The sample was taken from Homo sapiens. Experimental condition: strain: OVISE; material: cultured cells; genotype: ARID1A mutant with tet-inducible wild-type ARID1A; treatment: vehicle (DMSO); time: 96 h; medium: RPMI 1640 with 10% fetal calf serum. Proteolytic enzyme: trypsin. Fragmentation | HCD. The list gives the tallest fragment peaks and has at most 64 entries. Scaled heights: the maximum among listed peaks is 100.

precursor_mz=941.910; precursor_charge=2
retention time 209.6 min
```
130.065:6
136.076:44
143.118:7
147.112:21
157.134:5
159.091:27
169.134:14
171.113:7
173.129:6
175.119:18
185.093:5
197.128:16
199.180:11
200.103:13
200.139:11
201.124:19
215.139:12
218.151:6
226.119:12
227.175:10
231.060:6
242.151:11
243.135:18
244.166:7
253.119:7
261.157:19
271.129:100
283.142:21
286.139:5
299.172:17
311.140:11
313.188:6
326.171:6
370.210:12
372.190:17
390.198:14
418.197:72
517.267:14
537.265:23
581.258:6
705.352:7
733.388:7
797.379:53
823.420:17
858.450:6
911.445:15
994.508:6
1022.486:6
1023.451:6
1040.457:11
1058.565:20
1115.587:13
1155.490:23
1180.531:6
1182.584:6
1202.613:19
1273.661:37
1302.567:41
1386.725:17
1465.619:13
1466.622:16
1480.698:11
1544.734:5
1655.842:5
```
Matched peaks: y(1) +K 147.112; y(2) +N 261.157; y(3) +E 390.198; y(4) +F 537.265; y(6) +PY 797.379; y(8) +EN 1040.457; y(9) +D 1155.490; y(10) +F 1302.567; y(11) +Y 1465.619; b(2) +[Acetyl]-ID 271.129; b(3) +F 418.197; b(4) +Y 581.258; y(3)-H2O 372.190; y(8)-NH3 1023.451; b(2)-H2O 253.119; a(2) 243.135; FY-CO internal 283.142; FY internal 311.140; imm Y 136.076; y(11) isotope 1466.622
Proposed sequence: [Acetyl]-IDFYFDENPYFENK (confident)
Mods: acetylation on the N-terminus | Molecular formula: C90H115N17O28 | Backbone bonds with an ion: 10 of 13 | Measured neutral mass: 1881.805 Da | Order not fixed by the main ion series: I1-D2, E7-N8, P9-Y10